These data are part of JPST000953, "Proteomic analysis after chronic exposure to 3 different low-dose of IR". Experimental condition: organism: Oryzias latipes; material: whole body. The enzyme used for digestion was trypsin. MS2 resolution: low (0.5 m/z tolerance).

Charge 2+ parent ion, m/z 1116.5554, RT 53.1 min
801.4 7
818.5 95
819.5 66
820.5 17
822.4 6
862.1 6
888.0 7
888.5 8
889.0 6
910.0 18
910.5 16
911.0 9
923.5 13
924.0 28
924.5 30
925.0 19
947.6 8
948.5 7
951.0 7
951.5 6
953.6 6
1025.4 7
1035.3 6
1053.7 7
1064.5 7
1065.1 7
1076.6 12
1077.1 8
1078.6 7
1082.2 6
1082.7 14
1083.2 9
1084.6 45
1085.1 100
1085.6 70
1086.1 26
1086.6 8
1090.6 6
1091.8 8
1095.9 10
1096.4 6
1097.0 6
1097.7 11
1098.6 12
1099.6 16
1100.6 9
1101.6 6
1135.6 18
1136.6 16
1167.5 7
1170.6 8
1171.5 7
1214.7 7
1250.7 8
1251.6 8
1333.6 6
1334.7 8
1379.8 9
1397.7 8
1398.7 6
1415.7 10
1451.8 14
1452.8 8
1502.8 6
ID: (pyro)-QLIVGVNKM(ox)DSTEPPYSQAR - 0.90
PTMs: cyclisation to pyroglutamate on the N-terminus and oxidation on M9
Chemical formula: C96H154N26O33S
Matched intensity: 18%
Bonds covered: 4 of 19
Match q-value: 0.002
Measured neutral mass: 2231.096 Da
Ion assignments: y7-NH3 at 801.4 | y7 at 818.5 | y8 at 947.6 | b10 at 1097.7 | y10 at 1135.6 | y10 isotope at 1136.6 | b11-NH3 at 1167.5 | y11 at 1250.7